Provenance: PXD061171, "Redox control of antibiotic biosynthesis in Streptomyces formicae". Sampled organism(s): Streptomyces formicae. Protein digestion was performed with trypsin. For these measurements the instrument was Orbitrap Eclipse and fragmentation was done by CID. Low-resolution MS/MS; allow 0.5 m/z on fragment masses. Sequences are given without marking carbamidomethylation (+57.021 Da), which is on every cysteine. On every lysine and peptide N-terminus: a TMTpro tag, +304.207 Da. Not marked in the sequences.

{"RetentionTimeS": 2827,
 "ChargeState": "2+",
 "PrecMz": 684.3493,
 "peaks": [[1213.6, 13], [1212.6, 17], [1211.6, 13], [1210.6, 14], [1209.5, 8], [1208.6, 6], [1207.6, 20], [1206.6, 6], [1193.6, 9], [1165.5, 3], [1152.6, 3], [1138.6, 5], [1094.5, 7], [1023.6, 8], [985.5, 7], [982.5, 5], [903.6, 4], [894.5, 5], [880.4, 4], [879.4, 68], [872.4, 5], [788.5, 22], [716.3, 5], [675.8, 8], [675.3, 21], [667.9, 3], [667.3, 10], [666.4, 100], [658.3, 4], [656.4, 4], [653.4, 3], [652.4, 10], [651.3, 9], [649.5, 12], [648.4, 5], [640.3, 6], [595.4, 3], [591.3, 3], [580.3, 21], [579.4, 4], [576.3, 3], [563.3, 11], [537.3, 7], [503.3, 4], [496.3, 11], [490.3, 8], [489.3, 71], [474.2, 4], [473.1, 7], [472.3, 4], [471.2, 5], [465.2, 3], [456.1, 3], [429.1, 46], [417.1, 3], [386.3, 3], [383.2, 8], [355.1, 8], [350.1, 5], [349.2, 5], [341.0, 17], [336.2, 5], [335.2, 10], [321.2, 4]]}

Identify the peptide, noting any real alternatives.
CDLADSGAVR (0.99)

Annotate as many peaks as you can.
465.2 [b1] | 489.3 [y5] | 490.3 [y5 iso1] | 563.3 [b2-NH3] | 580.3 [b2] | 658.3 [y7-NH3] | 788.5 [y8] | 879.4 [b5] | 880.4 [b5 iso1] | 903.6 [y9] | 1023.6 [b7] | 1094.5 [b8] | 1193.6 [b9]

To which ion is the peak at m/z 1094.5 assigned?
That peak, m/z 1094.5, is b8: the first 8 residues (CDLADSGA), charge 1+.

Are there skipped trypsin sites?
Missed cleavages: none.

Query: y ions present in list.
y5, y8 and y9.

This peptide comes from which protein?
3-oxoacyl-[acyl-carrier protein] reductase (KY5_0707, A0A291Q2K7), residues 64 to 73.